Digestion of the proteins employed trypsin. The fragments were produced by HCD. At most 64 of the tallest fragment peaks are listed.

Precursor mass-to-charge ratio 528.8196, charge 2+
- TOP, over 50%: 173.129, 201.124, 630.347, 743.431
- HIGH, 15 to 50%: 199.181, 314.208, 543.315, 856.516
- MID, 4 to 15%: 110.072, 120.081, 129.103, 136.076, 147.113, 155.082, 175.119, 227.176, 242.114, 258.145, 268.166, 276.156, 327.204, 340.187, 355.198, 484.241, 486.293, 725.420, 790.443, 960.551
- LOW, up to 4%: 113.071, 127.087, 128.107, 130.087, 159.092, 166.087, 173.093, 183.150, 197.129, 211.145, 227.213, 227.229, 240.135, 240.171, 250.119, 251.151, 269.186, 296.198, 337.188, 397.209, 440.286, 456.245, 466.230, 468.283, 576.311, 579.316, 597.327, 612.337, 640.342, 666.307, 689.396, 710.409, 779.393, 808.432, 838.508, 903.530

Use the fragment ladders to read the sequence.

The 2+ precursor at m/z 528.8196 corresponds to a neutral mass of 1055.625 Da.

Start at 19.018 (water plus a proton) and follow the y series from the C-terminus:
y1 147.113: +128.095 = K
y2 276.156: +129.043 = E
y4 486.293: +210.137 = possibly L/I + P
y5 543.315: +57.022 = G
y6 630.347: +87.032 = S
y7 743.431: +113.084 = L/I
y8 856.516: +113.085 = L/I
What remains between the final y ion and the whole peptide (MH+)? 200.12 = possibly L/I + S, or T + V

Series: b; read from: N-terminus; start: a proton (1.007):
b2 201.124: +200.117 = possibly L/I + S, or T + V
b3 314.208: +113.084 = L/I

Result: <gap 200.117>LLSG<gap 210.137>EK, incomplete where a mass is shown. Any L could be I.

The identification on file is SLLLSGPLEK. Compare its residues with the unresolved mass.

SL accounts for the 200.117 gap (calc. 200.116).
PL accounts for the 210.137 gap (calc. 210.137).
Calculated mass 1055.623 Da; observed 1055.625 Da.

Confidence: secure, 99%
Interpreted peaks:
| m/z | ion |
|---|---|
| 127.087 | internal GP-CO |
| 129.103 | y_1-H2O |
| 130.087 | y_1-NH3 |
| 147.113 | y_1 |
| 155.082 | internal GP |
| 173.129 | a_2 |
| 183.150 | internal PL-CO |
| 199.181 | internal LL-CO |
| 201.124 | b_2 |
| 211.145 | internal PL |
| 227.176 | internal LL |
| 242.114 | internal SGP |
| 258.145 | y_2-H2O |
| 268.166 | internal GPL |
| 276.156 | y_2 |
| 296.198 | b_3-H2O |
| 314.208 | b_3 |
| 340.187 | internal PLE |
| 355.198 | internal LSGP |
| 397.209 | internal GPLE |
| 468.283 | y_4-H2O |
| 486.293 | y_4 |
| 543.315 | y_5 |
| 612.337 | y_6-H2O |
| 630.347 | y_6 |
| 725.420 | y_7-H2O |
| 743.431 | y_7 |
| 838.508 | y_8-H2O |
| 856.516 | y_8 |